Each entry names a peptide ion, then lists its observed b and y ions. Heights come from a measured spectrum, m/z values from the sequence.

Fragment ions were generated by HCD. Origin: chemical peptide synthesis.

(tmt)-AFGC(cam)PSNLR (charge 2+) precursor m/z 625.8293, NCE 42
963.46|0.060 <b7>
950.45|0.110 <y8>
849.41|0.030 <b6>
803.38|0.060 <y7>
746.36|0.030 <y6>
665.33|0.410 <b4>
586.33|0.170 <y5>
505.30|0.220 <b3>
489.28|0.020 <y4>
448.28|0.120 <b2>
402.25|0.060 <y3>
301.21|0.340 <b1>
288.20|0.150 <y2>
175.12|1.000 <y1>

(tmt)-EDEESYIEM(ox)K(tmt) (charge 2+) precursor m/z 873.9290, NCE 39
1224.55|0.230 <b8>
1095.50|0.330 <b7>
1015.53|0.020 <y6>
982.42|0.510 <b6>
928.50|0.020 <y5>
819.36|0.490 <b5>
765.44|0.030 <y4>
732.32|0.470 <b4>
652.35|0.060 <y3>
603.28|0.360 <b3>
523.31|0.080 <y2>
474.24|1.000 <b2>
376.28|0.560 <y1>
359.21|0.380 <b1>

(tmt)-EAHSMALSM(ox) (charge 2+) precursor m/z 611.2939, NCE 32
1056.53|0.020 <b8>
969.50|0.130 <b7>
856.42|0.250 <b6>
785.38|0.140 <b5>
654.34|0.130 <b4>
567.31|0.130 <b3>
528.77|0.090 <b8^2+>
485.25|0.090 <b7^2+>
437.21|0.020 <y4>
430.25|0.060 <b2>
428.71|1.000 <b6^2+>
393.19|0.350 <b5^2+>
366.17|0.040 <y3>
359.21|0.020 <b1>
327.67|0.330 <b4^2+>
253.09|0.300 <y2>
166.05|0.170 <y1>

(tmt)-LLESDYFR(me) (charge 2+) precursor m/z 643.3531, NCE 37
1097.57|0.130 <b7>
950.50|0.330 <b6>
943.45|0.330 <y7>
830.37|0.140 <y6>
787.44|1.000 <b5>
701.33|0.170 <y5>
672.41|0.060 <b4>
614.29|0.040 <y4>
585.38|0.210 <b3>
499.27|0.740 <y3>
456.34|0.150 <b2>
343.25|0.310 <b1>
336.20|0.030 <y2>
189.13|0.490 <y1>

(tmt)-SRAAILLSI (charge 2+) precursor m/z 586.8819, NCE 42
1041.66|0.020 <b8>
954.63|0.070 <b7>
841.55|0.450 <b6>
728.46|0.410 <b5>
700.46|0.270 <y7>
615.38|0.150 <b4>
544.34|0.040 <b3>
521.33|0.130 <b8^2+>
477.82|0.380 <b7^2+>
473.30|0.050 <b2>
421.28|1.000 <b6^2+>
364.73|0.540 <b5^2+>
332.22|0.020 <y3>
317.20|0.020 <b1>
308.19|0.280 <b4^2+>
219.13|0.450 <y2>
132.10|0.210 <y1>

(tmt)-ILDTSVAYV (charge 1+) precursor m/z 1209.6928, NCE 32
1092.61|0.300 <b8>
929.55|0.880 <b7>
858.51|0.750 <b6>
759.45|0.920 <b5>
672.41|0.380 <b4>
571.37|1.000 <b3>
456.34|0.310 <b2>
343.25|0.500 <b1>

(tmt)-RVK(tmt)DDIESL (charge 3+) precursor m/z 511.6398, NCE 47
657.89|0.043 <b7^2+>
593.37|0.065 <b6^2+>
536.83|1.000 <b5^2+>
485.34|0.109 <b2>
479.32|0.304 <b4^2+>
421.80|0.065 <b3^2+>
386.27|0.196 <b1>
243.17|0.022 <b2^2+>
219.13|0.348 <y2>
193.64|0.152 <b1^2+>
132.10|0.587 <y1>

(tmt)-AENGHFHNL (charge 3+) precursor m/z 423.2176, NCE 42
885.44|0.070 <b6>
738.37|0.360 <b5>
601.31|1.000 <b4>
544.29|0.460 <b3>
530.27|0.020 <y4>
430.25|0.750 <b2>
383.20|0.060 <y3>
369.69|0.190 <b5^2+>
301.21|0.550 <b1>
246.14|0.030 <y2>
132.10|0.140 <y1>

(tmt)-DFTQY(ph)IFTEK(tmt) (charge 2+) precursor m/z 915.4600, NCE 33
1485.72|0.200 <y9>
1454.64|0.080 <b9>
1338.65|0.160 <y8>
1325.60|0.040 <b8>
1237.61|0.040 <y7>
1224.55|0.130 <b7>
1109.55|0.120 <y6>
1077.49|0.170 <b6>
964.40|0.250 <b5>
753.43|0.490 <y4>
721.37|0.270 <b4>
606.37|0.340 <y3>
593.31|0.280 <b3>
505.32|0.300 <y2>
492.27|0.410 <b2>
376.28|0.800 <y1>
345.20|1.000 <b1>

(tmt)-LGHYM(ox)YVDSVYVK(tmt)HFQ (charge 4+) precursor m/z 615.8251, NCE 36
1050.59|0.130 <y6>
887.53|0.150 <y5>
807.43|0.180 <y11^2+>
788.46|0.230 <y4>
787.38|0.040 <b11^2+>
725.90|0.160 <y10^2+>
700.40|0.180 <b4>
677.37|0.170 <b13^3+>
676.36|0.230 <y9^2+>
656.32|0.230 <b9^2+>
618.85|0.120 <y8^2+>
612.80|0.430 <b8^2+>
575.33|0.060 <y7^2+>
555.29|0.190 <b7^2+>
537.33|1.000 <b3>
525.80|0.070 <y6^2+>
505.75|0.410 <b6^2+>
444.27|0.100 <y5^2+>
431.20|0.240 <y3>
424.22|0.750 <b5^2+>
400.28|0.310 <b2>
394.73|0.050 <y4^2+>
350.70|0.440 <b4^2+>
343.25|0.080 <b1>
294.14|0.250 <y2>
269.17|0.350 <b3^2+>
147.08|0.230 <y1>

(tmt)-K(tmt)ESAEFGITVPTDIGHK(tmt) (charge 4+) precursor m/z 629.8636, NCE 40
1421.80|0.020 <b9>
1320.76|0.020 <b8>
1207.67|0.080 <b7>
1150.65|0.020 <b6>
1003.58|0.050 <b5>
996.57|0.160 <y7>
899.51|0.060 <y6>
874.54|0.020 <b4>
798.47|0.070 <y5>
760.94|0.020 <b10^2+>
716.47|0.010 <b2>
711.41|0.260 <b9^2+>
683.44|0.110 <y4>
660.88|0.330 <b8^2+>
604.34|1.000 <b7^2+>
587.43|0.010 <b1>
575.83|0.200 <b6^2+>
570.36|0.350 <y3>
513.33|0.180 <y2>
502.29|0.340 <b5^2+>
498.79|0.090 <y7^2+>
450.26|0.030 <y6^2+>
437.77|0.050 <b4^2+>
402.26|0.030 <b3^2+>
399.74|0.030 <y5^2+>
376.28|0.360 <y1>
358.74|0.040 <b2^2+>
342.22|0.050 <y4^2+>
285.68|0.130 <y3^2+>
257.17|0.190 <y2^2+>